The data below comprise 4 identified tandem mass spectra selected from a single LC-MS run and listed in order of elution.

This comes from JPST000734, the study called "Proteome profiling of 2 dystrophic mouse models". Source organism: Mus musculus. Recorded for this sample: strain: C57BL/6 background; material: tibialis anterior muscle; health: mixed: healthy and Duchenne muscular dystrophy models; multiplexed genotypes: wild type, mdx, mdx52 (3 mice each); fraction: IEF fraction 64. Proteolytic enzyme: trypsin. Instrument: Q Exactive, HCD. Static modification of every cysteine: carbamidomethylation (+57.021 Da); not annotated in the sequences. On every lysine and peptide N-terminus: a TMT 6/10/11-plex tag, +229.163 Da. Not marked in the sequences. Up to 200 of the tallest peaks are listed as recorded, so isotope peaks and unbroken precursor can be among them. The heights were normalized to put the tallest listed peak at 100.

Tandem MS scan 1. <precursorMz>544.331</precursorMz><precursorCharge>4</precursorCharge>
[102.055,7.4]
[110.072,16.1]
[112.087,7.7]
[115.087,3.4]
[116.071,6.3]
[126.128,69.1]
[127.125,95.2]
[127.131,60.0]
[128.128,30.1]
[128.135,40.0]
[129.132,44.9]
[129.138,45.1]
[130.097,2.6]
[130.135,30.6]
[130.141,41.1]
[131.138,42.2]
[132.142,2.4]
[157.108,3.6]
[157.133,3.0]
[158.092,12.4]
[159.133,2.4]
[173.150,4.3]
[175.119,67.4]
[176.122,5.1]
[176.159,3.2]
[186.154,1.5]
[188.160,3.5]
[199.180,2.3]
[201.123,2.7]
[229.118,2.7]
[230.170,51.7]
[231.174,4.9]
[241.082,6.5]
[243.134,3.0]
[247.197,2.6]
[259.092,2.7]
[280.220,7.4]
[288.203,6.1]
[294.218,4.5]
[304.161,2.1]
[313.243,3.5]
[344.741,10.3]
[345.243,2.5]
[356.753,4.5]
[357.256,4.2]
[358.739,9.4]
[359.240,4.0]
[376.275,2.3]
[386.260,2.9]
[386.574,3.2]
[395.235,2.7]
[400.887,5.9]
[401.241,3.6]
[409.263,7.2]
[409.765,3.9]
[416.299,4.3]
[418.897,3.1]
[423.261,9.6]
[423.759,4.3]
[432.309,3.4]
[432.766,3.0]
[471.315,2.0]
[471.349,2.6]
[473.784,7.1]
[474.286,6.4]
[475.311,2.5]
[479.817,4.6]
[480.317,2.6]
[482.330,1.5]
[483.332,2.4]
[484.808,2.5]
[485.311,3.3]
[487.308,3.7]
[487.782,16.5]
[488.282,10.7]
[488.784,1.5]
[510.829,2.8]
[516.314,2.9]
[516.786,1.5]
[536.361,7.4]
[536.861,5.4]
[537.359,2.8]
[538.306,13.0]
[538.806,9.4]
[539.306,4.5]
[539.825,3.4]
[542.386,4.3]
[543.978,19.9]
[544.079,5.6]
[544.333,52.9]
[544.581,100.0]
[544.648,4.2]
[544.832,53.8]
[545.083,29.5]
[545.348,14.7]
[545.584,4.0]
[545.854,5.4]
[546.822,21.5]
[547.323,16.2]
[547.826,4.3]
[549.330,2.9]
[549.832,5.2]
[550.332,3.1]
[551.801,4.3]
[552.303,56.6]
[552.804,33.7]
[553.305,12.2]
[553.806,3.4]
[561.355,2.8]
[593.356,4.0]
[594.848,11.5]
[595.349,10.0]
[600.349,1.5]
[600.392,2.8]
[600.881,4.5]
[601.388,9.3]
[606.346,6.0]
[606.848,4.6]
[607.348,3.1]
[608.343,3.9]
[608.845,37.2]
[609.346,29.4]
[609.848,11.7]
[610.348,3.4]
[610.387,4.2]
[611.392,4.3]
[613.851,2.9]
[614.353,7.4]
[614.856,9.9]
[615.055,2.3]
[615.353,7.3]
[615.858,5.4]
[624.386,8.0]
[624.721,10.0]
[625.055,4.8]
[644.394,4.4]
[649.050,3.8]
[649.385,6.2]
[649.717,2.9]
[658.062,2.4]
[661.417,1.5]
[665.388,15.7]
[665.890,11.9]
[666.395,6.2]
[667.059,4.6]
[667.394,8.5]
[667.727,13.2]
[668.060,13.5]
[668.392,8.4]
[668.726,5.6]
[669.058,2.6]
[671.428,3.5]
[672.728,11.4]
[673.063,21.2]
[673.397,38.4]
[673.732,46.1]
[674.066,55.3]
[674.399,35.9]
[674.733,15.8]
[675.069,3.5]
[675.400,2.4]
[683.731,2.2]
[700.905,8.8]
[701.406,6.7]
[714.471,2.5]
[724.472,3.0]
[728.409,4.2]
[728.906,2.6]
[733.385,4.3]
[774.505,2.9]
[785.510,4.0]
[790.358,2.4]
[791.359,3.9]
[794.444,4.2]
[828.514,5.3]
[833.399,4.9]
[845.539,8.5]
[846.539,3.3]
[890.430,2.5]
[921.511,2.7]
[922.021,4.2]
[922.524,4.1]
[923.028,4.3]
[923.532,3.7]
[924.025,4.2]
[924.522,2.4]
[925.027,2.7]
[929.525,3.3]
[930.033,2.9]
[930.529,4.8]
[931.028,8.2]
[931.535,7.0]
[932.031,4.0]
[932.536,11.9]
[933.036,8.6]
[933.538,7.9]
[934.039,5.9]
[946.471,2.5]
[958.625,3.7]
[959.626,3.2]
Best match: KEEEELIALKER
Assignment confidence: high
Modifications: only the fixed ones
Elemental formula: C88[13C]12H171N20[15N]3O29
Matched intensity: 60%
Backbone bonds with an ion: 11 of 11
Taxon: Mus musculus
Labelled peaks:
  544.581 p++++ M+1
  127.125 reporter ion
  126.128 reporter ion
  175.119 y1+
  127.131 reporter ion
  552.303 b5++
  544.832 p++++ M+2
  544.333 p++++
  230.170 tag ion
  129.138 reporter ion
  129.132 reporter ion
  131.138 reporter ion
  130.141 reporter ion
  128.135 reporter ion
  608.845 b6++
  552.804 b5++ M+1
  130.135 reporter ion
  128.128 reporter ion
  545.083 p++++ M+3
  609.346 b6++ M+1
  487.782 b4++
  665.388 b7++
  158.092 y1-NH3+
  553.305 b5++ M+2
  665.890 b7++ M+1
  609.848 b6++ M+2
  488.282 b4++ M+1
  624.721 b10+++ M+1
  423.261 b3++
  358.739 b2++
  700.905 b8++
  845.539 y5+
  624.386 b10+++
  112.087 immonium R-NH3
  536.361 y7++
  102.055 immonium E
  701.406 b8++ M+1
  666.395 b7++ M+2
  536.861 y7++ M+1
  828.514 y5-NH3+
  176.122 y1+ M+1
  231.174 tag ion M+1
  625.055 b10+++ M+2
  479.817 y6++
  294.218 b1++
  600.881 y8++
  644.394 y3-NH3+
  542.386 int. ALK
  423.759 b3++ M+1
  794.444 y11++
  359.240 b2++ M+1
  958.625 y6+
  157.108 y1-H2O+
  671.428 int. ALKE
  539.825 p-H2O++++
  553.806 b5++ M+3
  610.348 b6++ M+3
  846.539 y5+ M+1
  959.626 y6+ M+1
  774.505 y4+
  600.392 int. LKE
  537.359 y7++ M+2
  480.317 y6++ M+1
  132.142 reporter ion M+1
  304.161 y2+
  661.417 y3+
  488.784 b4++ M+2

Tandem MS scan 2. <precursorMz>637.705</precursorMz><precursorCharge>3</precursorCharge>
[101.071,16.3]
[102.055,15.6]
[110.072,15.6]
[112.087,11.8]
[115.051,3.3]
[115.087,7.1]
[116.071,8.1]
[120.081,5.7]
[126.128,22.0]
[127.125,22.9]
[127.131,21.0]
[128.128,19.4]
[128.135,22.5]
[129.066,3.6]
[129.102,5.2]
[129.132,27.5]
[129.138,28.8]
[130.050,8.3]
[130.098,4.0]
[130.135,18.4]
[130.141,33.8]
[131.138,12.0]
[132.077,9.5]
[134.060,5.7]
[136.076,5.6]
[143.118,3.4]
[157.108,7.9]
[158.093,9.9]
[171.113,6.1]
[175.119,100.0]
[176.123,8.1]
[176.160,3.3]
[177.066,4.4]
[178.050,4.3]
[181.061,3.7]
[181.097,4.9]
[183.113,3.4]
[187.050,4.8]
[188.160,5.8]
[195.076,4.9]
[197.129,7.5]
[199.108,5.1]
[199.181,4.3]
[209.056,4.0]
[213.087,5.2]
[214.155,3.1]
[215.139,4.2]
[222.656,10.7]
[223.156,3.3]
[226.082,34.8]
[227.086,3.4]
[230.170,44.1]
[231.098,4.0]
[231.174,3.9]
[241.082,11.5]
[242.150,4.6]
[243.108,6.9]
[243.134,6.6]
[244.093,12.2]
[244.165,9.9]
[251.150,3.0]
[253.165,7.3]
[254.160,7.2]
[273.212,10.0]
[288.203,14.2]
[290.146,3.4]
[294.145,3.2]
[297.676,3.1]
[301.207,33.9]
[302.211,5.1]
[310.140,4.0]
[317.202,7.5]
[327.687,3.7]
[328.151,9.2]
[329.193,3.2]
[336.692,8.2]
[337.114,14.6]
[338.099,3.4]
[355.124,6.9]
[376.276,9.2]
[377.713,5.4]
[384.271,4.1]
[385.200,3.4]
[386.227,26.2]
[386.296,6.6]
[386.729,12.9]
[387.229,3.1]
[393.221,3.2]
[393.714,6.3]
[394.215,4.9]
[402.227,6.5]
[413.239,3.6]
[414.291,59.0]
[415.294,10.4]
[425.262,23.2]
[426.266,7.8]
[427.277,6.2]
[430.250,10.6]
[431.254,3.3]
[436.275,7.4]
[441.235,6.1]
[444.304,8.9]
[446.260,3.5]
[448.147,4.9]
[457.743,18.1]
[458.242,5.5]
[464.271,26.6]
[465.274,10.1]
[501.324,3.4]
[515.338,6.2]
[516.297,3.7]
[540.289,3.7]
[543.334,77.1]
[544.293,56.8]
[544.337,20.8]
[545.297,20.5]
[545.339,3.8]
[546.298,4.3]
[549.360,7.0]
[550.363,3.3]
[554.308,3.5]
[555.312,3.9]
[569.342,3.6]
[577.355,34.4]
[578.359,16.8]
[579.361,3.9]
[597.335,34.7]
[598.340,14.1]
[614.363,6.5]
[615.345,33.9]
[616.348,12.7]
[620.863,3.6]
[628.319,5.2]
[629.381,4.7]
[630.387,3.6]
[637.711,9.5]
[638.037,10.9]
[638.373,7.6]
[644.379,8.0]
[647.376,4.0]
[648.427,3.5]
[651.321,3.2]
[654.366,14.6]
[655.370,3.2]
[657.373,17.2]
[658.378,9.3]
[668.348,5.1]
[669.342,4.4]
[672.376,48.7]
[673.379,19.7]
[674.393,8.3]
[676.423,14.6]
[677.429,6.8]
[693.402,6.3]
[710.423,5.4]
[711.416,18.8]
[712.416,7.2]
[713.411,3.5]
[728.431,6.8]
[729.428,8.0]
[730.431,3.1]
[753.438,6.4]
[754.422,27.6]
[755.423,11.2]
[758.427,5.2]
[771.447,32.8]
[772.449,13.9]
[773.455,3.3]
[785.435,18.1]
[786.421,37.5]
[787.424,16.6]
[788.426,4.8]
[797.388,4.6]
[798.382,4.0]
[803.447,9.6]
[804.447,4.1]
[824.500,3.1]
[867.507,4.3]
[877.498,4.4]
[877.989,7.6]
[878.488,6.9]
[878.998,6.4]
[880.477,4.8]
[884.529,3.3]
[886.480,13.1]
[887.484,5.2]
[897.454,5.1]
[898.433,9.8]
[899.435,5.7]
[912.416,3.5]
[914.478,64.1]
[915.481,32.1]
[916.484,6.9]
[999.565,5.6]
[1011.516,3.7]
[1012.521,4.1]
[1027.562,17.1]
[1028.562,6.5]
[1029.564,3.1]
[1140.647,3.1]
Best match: ALEENQLIPTELRR
Assignment confidence: fairly high
Modifications: only the fixed ones
Elemental formula: C80[13C]4H144N23[15N]O26
Matched intensity: 61%
Backbone bonds with an ion: 11 of 13
Taxon: Mus musculus
Labelled peaks:
  175.119 y1+
  543.334 b3+
  914.478 b6+
  414.291 b2+
  672.376 b4+
  230.170 tag ion
  786.421 b5+
  226.082 int. EN-H2O
  597.335 int. PTELR
  301.207 b1+
  130.141 reporter ion
  771.447 y6+
  915.481 b6+ M+1
  129.138 reporter ion
  754.422 y6-NH3+
  129.132 reporter ion
  386.227 y6++
  127.125 reporter ion
  128.135 reporter ion
  126.128 reporter ion
  127.131 reporter ion
  544.337 b3+ M+1
  673.379 b4+ M+1
  128.128 reporter ion
  130.135 reporter ion
  657.373 y5-NH3+
  1027.562 b7+
  787.424 b5+ M+1
  101.071 immonium Q
  102.055 immonium E
  654.366 b4-H2O+
  598.340 int. PTELR M+1
  772.449 y6+ M+1
  886.480 a6+
  386.729 y6++ M+1
  244.093 int. EN
  131.138 reporter ion
  112.087 immonium R-NH3
  755.423 y6-NH3+ M+1
  222.656 y3++
  415.294 b2+ M+1
  273.212 a1+
  158.093 y1-NH3+
  658.378 y5-NH3+ M+1
  328.151 int. PTE
  444.304 y3+
  674.393 y5+
  176.123 y1+ M+1
  644.379 a4+
  157.108 y1-H2O+
  916.484 b6+ M+2
  243.108 int. NQ
  243.134 int. LE
  386.296 a2+
  1028.562 b7+ M+1
  753.438 y6-H2O+
  427.277 y3-NH3+
  515.338 a3+
  441.235 int. IPTE
  171.113 int. PT-CO
  999.565 a7+
  377.713 y6-NH3++
  213.087 int. TE-H2O
  758.427 a5+
  887.484 a6+ M+1
  302.211 b1+ M+1
  199.108 int. PT
  897.454 b6-NH3+
  181.097 int. PT-H2O
  788.426 b5+ M+2
  242.150 int. QL
  867.507 y7-NH3+
  215.139 int. LE-CO
  310.140 int. PTE-H2O
  231.098 int. TE
  231.174 tag ion M+1
  545.339 b3+ M+2
  227.086 int. EN-H2O M+1
  884.529 y7+
  773.455 y6+ M+2
  223.156 y3++ M+1
  655.370 b4-H2O+ M+1
  387.229 y6++ M+2
  1029.564 b7+ M+2
  214.155 int. QL-CO
  1140.647 b8+

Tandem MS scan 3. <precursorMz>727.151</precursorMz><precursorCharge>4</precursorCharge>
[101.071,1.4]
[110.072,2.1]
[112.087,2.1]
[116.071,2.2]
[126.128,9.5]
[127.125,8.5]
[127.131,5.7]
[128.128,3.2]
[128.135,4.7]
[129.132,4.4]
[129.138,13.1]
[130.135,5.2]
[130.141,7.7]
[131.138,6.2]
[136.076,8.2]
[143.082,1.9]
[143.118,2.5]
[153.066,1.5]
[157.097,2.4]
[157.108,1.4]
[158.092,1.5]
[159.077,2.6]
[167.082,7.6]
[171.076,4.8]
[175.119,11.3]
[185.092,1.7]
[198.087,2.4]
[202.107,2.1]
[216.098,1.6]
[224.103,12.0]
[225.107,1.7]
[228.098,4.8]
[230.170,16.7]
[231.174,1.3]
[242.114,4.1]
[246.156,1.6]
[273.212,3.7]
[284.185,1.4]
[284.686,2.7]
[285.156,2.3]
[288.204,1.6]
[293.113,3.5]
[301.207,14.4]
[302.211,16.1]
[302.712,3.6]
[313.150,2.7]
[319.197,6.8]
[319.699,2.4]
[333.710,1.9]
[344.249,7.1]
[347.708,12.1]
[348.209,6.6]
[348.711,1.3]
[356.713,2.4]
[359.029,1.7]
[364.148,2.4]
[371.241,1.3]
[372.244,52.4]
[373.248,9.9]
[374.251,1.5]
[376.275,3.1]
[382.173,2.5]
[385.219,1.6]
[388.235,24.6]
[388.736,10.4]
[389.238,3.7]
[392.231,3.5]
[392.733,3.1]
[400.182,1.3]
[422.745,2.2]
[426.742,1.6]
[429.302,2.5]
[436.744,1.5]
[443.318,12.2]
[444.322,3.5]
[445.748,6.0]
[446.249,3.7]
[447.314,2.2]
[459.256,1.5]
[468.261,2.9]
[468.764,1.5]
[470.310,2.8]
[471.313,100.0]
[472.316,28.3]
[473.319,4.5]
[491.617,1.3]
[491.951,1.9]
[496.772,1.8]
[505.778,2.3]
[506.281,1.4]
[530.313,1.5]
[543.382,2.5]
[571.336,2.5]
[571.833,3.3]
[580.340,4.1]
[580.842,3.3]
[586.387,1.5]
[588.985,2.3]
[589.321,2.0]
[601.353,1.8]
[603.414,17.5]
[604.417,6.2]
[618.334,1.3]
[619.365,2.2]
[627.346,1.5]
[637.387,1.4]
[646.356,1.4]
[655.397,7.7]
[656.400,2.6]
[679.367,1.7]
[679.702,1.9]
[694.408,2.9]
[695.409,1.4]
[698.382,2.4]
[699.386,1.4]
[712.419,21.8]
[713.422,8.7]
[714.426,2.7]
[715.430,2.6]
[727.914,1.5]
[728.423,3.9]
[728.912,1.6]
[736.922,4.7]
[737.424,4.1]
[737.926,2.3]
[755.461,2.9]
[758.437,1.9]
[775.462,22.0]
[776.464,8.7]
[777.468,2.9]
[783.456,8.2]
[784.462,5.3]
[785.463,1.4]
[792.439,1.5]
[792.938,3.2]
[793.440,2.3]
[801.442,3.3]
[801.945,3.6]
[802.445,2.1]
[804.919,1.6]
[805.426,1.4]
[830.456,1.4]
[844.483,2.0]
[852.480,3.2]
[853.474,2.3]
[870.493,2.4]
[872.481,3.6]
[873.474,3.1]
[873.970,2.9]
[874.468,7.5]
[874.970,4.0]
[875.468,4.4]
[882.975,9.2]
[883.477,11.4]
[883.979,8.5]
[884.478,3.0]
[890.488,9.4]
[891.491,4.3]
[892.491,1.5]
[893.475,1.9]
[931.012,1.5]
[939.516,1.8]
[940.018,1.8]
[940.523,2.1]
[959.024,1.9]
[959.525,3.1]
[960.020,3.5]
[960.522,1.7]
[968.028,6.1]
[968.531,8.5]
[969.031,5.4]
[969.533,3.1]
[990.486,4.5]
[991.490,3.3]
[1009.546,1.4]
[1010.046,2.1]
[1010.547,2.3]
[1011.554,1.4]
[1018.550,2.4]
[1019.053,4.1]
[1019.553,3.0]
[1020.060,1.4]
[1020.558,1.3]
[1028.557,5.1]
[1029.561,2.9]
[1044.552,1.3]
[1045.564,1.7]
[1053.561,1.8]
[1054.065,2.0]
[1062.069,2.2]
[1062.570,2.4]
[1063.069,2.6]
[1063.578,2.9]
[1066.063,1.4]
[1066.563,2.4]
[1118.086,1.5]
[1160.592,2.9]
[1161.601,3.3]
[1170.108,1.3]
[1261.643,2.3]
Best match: AAVPSGASTGIYEALELRDGDKAR
Assignment confidence: high
Modifications: only the fixed ones
Elemental formula: C120[13C]8H211N33[15N]2O41
Matched intensity: 83%
Backbone bonds with an ion: 18 of 23
Taxon: Mus musculus
Labelled peaks:
  471.313 b3+
  372.244 b2+
  472.316 b3+ M+1
  388.235 y5++
  775.462 y5+
  712.419 b6+
  603.414 y3+
  230.170 tag ion
  302.211 y3++
  301.207 b1+
  129.138 reporter ion
  443.318 a3+
  224.103 int. PSG-H2O
  883.477 y13++ M+1
  175.119 y1+
  388.736 y5++ M+1
  373.248 b2+ M+1
  126.128 reporter ion
  890.488 y6+
  882.975 y13++
  713.422 b6+ M+1
  776.464 y5+ M+1
  127.125 reporter ion
  883.979 y13++ M+2
  968.531 y15++ M+1
  783.456 b7+
  136.076 immonium Y
  130.141 reporter ion
  655.397 b5+
  167.082 int. PS-H2O
  874.468 y13-NH3++
  344.249 a2+
  604.417 y3+ M+1
  131.138 reporter ion
  968.028 y15++
  445.748 y6++
  127.131 reporter ion
  969.031 y15++ M+2
  784.462 b7+ M+1
  130.135 reporter ion
  1028.557 b10+
  128.135 reporter ion
  736.922 y11++
  473.319 b3+ M+2
  875.468 y13-NH3++ M+2
  129.132 reporter ion
  891.491 y6+ M+1
  242.114 int. PSG
  737.424 y11++ M+1
  580.340 y8++
  1019.053 y16++ M+1
  874.970 y13-NH3++ M+1
  446.249 y6++ M+1
  389.238 y5++ M+2
  273.212 a1+
  801.945 y12++ M+1
  302.712 y3++ M+1
  872.481 y6-H2O+
  444.322 a3+ M+1
  960.020 y15-H2O++ M+2
  293.113 int. YE
  801.442 y12++
  580.842 y8++ M+1
  571.833 y8-NH3++
  852.480 b8-H2O+
  128.128 reporter ion
  792.938 y12-NH3++
  969.533 y15++ M+3
  959.525 y15-H2O++ M+1
  1019.553 y16++ M+2
  884.478 y13++ M+3
  694.408 b6-H2O+
  1029.561 b10+ M+1
  755.461 a7+
  1063.578 y17++ M+3
  777.468 y5+ M+2
  714.426 b6+ M+2
  313.150 int. PSGA
  656.400 b5+ M+1
  159.077 int. AS
  1063.069 y17++ M+2
  571.336 y8-H2O++
  429.302 int. KA
  1066.563 b19++ M+1
  364.148 int. YEA
  870.493 b8+
  198.087 int. SGA-H2O
  1018.550 y16++
  1062.570 y17++ M+1
  157.097 int. PS-CO
  737.926 y11++ M+2
  793.440 y12-NH3++ M+1
  1010.547 y16-NH3++ M+1
  588.985 y13+++
  1062.069 y17++
  940.523 y14++ M+2
  112.087 immonium R-NH3
  802.445 y12++ M+2
  1010.046 y16-NH3++
  589.321 y13+++ M+1
  1054.065 y17-NH3++ M+1
  491.951 y11+++ M+1
  758.437 y5-NH3+
  679.702 y16+++ M+1
  959.024 y15-H2O++
  601.353 int. GDKA
  940.018 y14++ M+1
  939.516 y14++
  1053.561 y17-NH3++
  960.522 y15-H2O++ M+3
  185.092 int. PS
  679.367 y16+++
  225.107 int. PSG-H2O M+1
  385.219 int. LRD
  246.156 y2+
  216.098 int. SGA
  158.092 y1-NH3+
  586.387 y3-NH3+
  792.439 y12-H2O++
  892.491 y6+ M+2
  436.744 y6-H2O++
  374.251 b2+ M+2
  931.012 y14-NH3++
  530.313 int. GDK
  785.463 b7+ M+2
  1020.060 y16++ M+3
  695.409 b6-H2O+ M+1
  157.108 y1-H2O+
  1066.063 b19++
  637.387 b5-H2O+
  1009.546 y16-H2O++
  231.174 tag ion M+1
  491.617 y11+++
  400.182 int. PSGAS

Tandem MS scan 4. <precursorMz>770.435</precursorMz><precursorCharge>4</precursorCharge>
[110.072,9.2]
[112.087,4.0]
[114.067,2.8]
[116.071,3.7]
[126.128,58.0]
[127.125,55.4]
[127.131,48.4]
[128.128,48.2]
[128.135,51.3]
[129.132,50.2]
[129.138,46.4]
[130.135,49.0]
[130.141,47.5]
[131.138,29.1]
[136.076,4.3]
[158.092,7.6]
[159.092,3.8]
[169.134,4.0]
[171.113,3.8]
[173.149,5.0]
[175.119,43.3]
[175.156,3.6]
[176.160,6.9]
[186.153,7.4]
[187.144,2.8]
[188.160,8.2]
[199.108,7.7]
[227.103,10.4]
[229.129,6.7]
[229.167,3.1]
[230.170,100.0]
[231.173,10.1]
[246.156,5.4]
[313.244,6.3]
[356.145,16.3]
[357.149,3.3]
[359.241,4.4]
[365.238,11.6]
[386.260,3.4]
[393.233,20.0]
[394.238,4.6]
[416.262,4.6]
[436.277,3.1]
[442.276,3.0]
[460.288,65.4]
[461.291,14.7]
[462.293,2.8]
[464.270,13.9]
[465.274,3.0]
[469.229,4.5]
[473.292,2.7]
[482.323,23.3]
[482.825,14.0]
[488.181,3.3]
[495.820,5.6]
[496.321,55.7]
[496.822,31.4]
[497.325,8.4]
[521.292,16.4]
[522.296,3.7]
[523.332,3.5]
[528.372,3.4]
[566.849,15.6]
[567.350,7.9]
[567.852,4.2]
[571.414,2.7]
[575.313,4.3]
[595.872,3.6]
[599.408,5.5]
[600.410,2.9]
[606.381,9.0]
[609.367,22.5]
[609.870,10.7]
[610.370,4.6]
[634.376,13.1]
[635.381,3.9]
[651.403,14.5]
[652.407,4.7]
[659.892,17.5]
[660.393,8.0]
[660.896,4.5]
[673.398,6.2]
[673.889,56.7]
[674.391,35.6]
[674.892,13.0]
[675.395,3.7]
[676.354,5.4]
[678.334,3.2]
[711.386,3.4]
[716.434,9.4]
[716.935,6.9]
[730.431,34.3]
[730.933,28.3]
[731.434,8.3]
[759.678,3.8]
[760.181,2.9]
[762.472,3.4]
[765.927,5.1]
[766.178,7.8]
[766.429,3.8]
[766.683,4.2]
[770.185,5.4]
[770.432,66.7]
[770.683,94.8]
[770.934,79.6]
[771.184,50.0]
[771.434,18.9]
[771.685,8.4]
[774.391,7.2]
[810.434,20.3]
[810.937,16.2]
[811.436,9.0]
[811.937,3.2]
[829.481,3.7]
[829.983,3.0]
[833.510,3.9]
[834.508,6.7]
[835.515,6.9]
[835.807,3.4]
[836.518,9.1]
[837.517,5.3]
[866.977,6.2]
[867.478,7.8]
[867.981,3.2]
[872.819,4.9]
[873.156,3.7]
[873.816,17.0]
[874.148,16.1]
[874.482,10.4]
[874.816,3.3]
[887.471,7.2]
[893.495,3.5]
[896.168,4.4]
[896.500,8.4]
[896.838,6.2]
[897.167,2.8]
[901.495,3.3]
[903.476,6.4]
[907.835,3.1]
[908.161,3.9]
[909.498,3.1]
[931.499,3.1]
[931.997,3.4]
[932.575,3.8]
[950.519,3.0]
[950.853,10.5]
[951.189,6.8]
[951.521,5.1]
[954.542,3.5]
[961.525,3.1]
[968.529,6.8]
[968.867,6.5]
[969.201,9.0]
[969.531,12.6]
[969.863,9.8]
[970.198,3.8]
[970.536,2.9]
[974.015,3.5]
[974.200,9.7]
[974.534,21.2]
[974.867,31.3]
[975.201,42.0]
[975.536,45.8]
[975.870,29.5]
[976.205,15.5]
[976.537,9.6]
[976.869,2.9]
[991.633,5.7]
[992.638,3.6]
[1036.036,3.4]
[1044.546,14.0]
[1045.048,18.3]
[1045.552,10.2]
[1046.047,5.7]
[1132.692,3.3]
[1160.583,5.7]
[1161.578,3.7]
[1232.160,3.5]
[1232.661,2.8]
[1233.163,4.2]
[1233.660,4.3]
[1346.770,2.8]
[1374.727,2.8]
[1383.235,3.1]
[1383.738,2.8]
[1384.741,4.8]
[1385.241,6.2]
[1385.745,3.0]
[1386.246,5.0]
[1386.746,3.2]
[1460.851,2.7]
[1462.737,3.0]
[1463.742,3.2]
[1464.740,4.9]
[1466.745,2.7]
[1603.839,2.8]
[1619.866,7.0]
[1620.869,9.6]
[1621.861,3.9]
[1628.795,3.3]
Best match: YAGLKPEELPTCESLKDTIAR
Assignment confidence: high
Modifications: only the fixed ones
Elemental formula: C128[13C]12H231N30[15N]3O41S
Matched intensity: 73%
Backbone bonds with an ion: 18 of 20
Taxon: Mus musculus
Labelled peaks:
  230.170 tag ion
  770.683 p++++ M+1
  770.934 p++++ M+2
  770.432 p++++
  460.288 y4+
  126.128 reporter ion
  673.889 b8++
  496.321 b5++
  127.125 reporter ion
  128.135 reporter ion
  129.132 reporter ion
  771.184 p++++ M+3
  130.135 reporter ion
  127.131 reporter ion
  128.128 reporter ion
  130.141 reporter ion
  129.138 reporter ion
  175.119 y1+
  674.391 b8++ M+1
  730.431 b9++
  496.822 b5++ M+1
  131.138 reporter ion
  730.933 b9++ M+1
  609.367 b7++
  810.434 y12++
  393.233 b1+
  1045.048 y16++ M+1
  873.816 b17+++
  521.292 b3+
  356.145 int. PEE
  810.937 y12++ M+1
  874.148 b17+++ M+1
  566.849 y8++
  461.291 y4+ M+1
  1044.546 y16++
  464.270 b2+
  634.376 b4+
  674.892 b8++ M+2
  365.238 a1+
  609.870 b7++ M+1
  227.103 int. PE
  874.482 b17+++ M+2
  1045.552 y16++ M+2
  231.173 tag ion M+1
  1620.869 y12+ M+1
  606.381 a4+
  811.436 y12++ M+2
  497.325 b5++ M+2
  896.500 y20+++ M+1
  731.434 b9++ M+2
  567.350 y8++ M+1
  867.478 y13++ M+1
  766.178 p-NH3++++
  199.108 int. PT
  158.092 y1-NH3+
  1619.866 y12+
  229.129 y2-NH3+
  866.977 y13++
  896.838 y20+++ M+2
  991.633 b5+
  1046.047 y16++ M+3
  599.408 int. AGLK
  246.156 y2+
  765.927 p-H2O++++
  394.238 b1+ M+1
  610.370 b7++ M+2
  469.229 int. PEEL
  359.241 y3+
  896.168 y20+++
  575.313 y5+
  136.076 immonium Y
  766.683 p-NH3++++ M+2
  567.852 y8++ M+2
  112.087 immonium R-NH3
  1621.861 y12+ M+2
  635.381 b4+ M+1
  171.113 int. GL
  932.575 y6+
  766.429 p-NH3++++ M+1
  829.481 b11++
  675.395 b8++ M+3
  522.296 b3+ M+1
  992.638 b5+ M+1
  974.015 b13++
  523.332 y7++
  711.386 y10++
  1036.036 y16-NH3++
  528.372 int. GLK
  931.997 y14++ M+1
  874.816 b17+++ M+3
  357.149 int. PEE M+1
  488.181 int. PTCE
  1132.692 y8+
  811.937 y12++ M+3
  867.981 y13++ M+2
  436.277 a2+
  931.499 y14++
  909.498 b12++
  465.274 b2+ M+1
  442.276 y4-H2O+
  829.983 b11++ M+1
  600.410 int. AGLK M+1
  462.293 y4+ M+2
  897.167 y20+++ M+3
  1346.770 b8+
  473.292 int. KD